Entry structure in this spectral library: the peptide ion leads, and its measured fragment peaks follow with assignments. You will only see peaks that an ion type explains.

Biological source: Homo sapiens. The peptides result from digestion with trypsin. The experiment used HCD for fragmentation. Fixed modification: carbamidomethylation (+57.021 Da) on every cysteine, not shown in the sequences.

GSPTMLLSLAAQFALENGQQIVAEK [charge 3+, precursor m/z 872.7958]
101.071 : 12 = Q immonium; 120.081 : 100 = F immonium; 129.102 : 51 = y1-18; 130.086 : 33 = y1-17; 147.113 : 53 = y1; 157.133 : 8 = internal LA-28; 185.129 : 9 = internal LA; 199.107 : 11 = internal PT;
200.103 : 11 = internal AQ; 242.149 : 8 = internal QI; 243.134 : 13 = internal LE; 258.145 : 11 = y2-18; 276.156 : 12 = y2; 347.194 : 70 = y3; 446.260 : 33 = y4; 456.189 : 11 = b5-18;
474.198 : 11 = b5; 559.346 : 13 = y5; 569.274 : 16 = b6-18; 587.292 : 31 = b6; 682.365 : 16 = b7-18; 700.371 : 10 = b7; 769.397 : 10 = b8-18; 986.515 : 38 = y9;
1115.575 : 52 = y10; 1228.636 : 28 = y11; 1299.687 : 12 = y12
ID confidence: very strong

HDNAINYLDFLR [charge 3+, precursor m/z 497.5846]
110.072 : 27 = H immonium; 120.081 : 54 = F immonium; 136.076 : 97 = Y immonium; 158.093 : 5 = y1-17; 175.119 : 37 = y1; 233.165 : 11 = internal FL-28; 235.108 : 7 = internal DF-28; 250.119 : 10 = internal NY-28;
253.093 : 14 = b2; 261.160 : 4 = internal FL; 263.102 : 6 = internal DF; 271.176 : 10 = y2-17; 276.132 : 6 = b5^2+; 278.114 : 4 = internal NY; 288.203 : 9 = y2; 349.125 : 12 = b3-18;
367.136 : 20 = b3; 376.187 : 4 = internal LDF; 410.178 : 10 = a4; 418.245 : 4 = y3-17; 420.164 : 4 = b4-18; 435.271 : 51 = y3; 438.173 : 100 = b4; 523.262 : 8 = a5;
533.269 : 6 = y4-17; 550.298 : 94 = y4; 551.253 : 15 = b5; 648.271 : 5 = b6-17; 663.382 : 42 = y5; 665.299 : 40 = b6; 811.332 : 5 = b7-17; 826.446 : 20 = y6;
923.458 : 4 = y7-17; 940.487 : 21 = y7
ID confidence: very strong

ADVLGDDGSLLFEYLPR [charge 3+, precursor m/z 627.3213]
120.081 : 39 = F immonium; 136.076 : 10 = Y immonium; 159.077 : 4 = a2; 173.056 : 2 = internal GD; 175.120 : 8 = y1; 187.072 : 9 = b2; 233.166 : 7 = internal LF-28; 249.124 : 11 = internal FE-28;
255.146 : 13 = y2-17; 258.146 : 6 = a3; 260.088 : 3 = internal DGS; 261.159 : 4 = internal LF; 272.172 : 39 = y2; 277.119 : 15 = internal FE; 286.140 : 37 = b3; 288.082 : 2 = internal GDD;
371.230 : 4 = a4; 373.173 : 3 = internal DGSL; 385.256 : 21 = y3; 399.226 : 7 = b4; 401.168 : 4 = internal LGDD; 412.718 : 5 = y6^2+; 440.181 : 6 = internal FEY; 548.321 : 77 = y4;
553.261 : 2 = b6-18; 658.303 : 6 = a7; 659.358 : 5 = y5-18; 677.363 : 64 = y5; 686.300 : 2 = b7; 812.344 : 11 = b9-18; 824.431 : 100 = y6; 830.350 : 7 = b9;
925.429 : 12 = b10-18; 937.517 : 32 = y7; 943.440 : 9 = b10; 1038.520 : 4 = b11-18; 1050.599 : 8 = y8; 1056.522 : 4 = b11; 1137.642 : 4 = y9; 1194.657 : 3 = y10
ID confidence: very strong

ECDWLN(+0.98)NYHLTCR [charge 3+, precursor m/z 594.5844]
136.076 : 45 = Y immonium; 159.092 : 100 = W immonium; 175.119 : 37 = y1; 230.077 : 33 = internal N(+0.98)N; 251.151 : 17 = internal HL; 262.087 : 16 = a2; 272.070 : 35 = b2-18; 274.119 : 63 = internal DW-28;
301.130 : 13 = internal YH; 302.113 : 45 = internal DW; 335.149 : 15 = y2; 343.674 : 52 = y5^2+; 387.096 : 35 = b3-18; 436.197 : 70 = y3; 482.226 : 27 = y7^2+; 539.740 : 91 = y8^2+;
549.282 : 97 = y4; 587.275 : 17 = y9-18^2+; 596.282 : 50 = y9^2+; 680.808 : 17 = y10-17^2+; 686.340 : 92 = y5; 849.405 : 45 = y6; 963.449 : 27 = y7; 1078.472 : 86 = y8;
1191.553 : 18 = y9
ID confidence: strong